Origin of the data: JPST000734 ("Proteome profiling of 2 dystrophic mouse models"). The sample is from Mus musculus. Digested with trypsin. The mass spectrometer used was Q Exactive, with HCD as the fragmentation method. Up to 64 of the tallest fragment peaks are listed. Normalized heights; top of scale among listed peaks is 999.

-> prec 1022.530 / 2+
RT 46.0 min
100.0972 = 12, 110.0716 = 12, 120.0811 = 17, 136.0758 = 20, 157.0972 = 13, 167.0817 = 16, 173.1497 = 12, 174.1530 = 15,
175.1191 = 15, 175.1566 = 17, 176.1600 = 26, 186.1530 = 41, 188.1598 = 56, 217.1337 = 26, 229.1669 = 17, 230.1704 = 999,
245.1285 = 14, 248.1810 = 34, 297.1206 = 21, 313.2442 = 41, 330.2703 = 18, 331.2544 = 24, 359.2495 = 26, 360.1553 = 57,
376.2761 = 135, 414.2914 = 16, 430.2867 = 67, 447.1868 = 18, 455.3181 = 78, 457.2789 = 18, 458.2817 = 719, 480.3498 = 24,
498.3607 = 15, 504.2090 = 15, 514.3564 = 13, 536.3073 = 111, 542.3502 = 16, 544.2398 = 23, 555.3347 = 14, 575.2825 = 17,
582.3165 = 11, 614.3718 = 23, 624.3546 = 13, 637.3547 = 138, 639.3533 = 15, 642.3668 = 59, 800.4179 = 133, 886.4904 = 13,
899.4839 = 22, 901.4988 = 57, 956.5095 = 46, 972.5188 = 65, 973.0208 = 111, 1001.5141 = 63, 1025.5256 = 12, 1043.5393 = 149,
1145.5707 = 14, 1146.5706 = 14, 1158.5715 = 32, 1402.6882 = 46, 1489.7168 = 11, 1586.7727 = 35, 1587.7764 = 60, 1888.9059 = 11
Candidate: [+229.1629]-K[+100.0160]PSPFDSGVYTC[+57.0215]K[+229.1629]
Est. probability: 0.90
Theoretical neutral mass: 2043.0389 Da | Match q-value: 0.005 | Protein's organism: Mus musculus
Fragment ions: 120.0811 [F immonium], 136.0758 [Y immonium], 157.0972 [int GV], 217.1337 [int PF-CO], 230.1704 [tag ion], 245.1285 [int PF], 359.2495 [y1-NH3], 360.1553 [int PFD], 376.2761 [y1], 430.2867 [a1], 447.1868 [int SPFD], 458.2817 [b1], 504.2090 [int PFDSG], 536.3073 [y2], 544.2398 [int PSPFD], 555.3347 [b2], 614.3718 [a3], 624.3546 [b3-H2O], 637.3547 [y3], 642.3668 [b3], 800.4179 [y4], 886.4904 [b5], 899.4839 [y5], 956.5095 [y6], 1001.5141 [b6], 1025.5256 [y7-H2O], 1043.5393 [y7], 1145.5707 [b8], 1146.5706 [b8 isotope], 1158.5715 [y8], 1402.6882 [y10], 1489.7168 [y11], 1586.7727 [y12], 1587.7764 [y12 isotope]